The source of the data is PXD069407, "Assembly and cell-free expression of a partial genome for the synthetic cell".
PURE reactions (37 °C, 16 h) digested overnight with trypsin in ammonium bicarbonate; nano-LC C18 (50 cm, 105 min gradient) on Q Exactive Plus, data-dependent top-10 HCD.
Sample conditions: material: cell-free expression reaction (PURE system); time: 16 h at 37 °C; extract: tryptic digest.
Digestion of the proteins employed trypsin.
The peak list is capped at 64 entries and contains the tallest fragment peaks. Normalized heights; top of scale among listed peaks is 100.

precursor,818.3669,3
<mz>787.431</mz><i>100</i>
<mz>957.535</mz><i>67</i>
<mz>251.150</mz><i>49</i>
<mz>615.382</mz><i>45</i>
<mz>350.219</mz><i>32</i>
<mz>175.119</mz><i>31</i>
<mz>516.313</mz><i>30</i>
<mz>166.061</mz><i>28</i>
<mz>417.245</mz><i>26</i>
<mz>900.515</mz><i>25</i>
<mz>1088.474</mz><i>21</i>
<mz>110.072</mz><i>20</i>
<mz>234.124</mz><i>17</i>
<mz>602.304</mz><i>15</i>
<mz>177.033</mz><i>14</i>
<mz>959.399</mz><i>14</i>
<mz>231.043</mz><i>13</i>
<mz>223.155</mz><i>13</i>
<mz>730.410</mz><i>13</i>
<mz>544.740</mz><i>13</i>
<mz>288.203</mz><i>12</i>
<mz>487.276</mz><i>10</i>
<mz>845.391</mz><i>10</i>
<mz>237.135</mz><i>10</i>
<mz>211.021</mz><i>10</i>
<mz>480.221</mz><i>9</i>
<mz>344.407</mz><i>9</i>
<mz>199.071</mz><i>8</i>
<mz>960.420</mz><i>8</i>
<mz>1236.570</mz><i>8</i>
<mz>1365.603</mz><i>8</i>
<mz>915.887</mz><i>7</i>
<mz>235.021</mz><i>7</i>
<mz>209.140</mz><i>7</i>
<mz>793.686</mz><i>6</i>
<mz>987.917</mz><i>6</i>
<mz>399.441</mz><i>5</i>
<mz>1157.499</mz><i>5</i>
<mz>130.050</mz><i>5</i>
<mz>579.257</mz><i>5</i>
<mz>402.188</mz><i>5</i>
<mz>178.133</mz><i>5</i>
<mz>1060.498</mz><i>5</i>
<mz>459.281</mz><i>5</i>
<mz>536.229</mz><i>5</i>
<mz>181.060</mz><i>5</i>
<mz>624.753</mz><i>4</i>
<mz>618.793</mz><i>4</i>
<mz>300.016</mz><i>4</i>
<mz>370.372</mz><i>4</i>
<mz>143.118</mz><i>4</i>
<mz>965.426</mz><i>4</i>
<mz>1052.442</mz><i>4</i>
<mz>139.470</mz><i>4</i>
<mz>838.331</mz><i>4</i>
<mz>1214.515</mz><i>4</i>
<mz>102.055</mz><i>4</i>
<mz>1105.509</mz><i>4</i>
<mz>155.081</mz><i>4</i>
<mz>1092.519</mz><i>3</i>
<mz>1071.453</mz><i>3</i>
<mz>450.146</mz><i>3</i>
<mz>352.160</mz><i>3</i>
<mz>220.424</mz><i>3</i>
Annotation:
- imm E, 102.055
- imm H, 110.072
- y1, 175.119
- int(HV-CO), 209.140
- a2, 223.155
- int(HV), 237.135
- b2, 251.150
- y2, 288.203
- b3, 350.219
- int(VHD), 352.160
- y3, 417.245
- a4, 459.281
- b8++, 480.221
- b4, 487.276
- y4, 516.313
- b9-NH3++, 536.229
- b9++, 544.740
- b5, 602.304
- y5, 615.382
- y6, 730.410
- y7, 787.431
- b7, 845.391
- y8, 900.515
- y9, 957.535
- y16++, 1052.442
- b9-NH3, 1071.453
- b9, 1088.474
- y10, 1365.603
Putative IDs:
* LHVHDENNEC[+305.0682]GIGDVVEIR, 90%
Modified residues: glutathionylation on C10; Formula: C99H157N31O38S2; Calculated mass: 2452.0747 Da; Intensity explained: 70%; Bond coverage: 16 of 18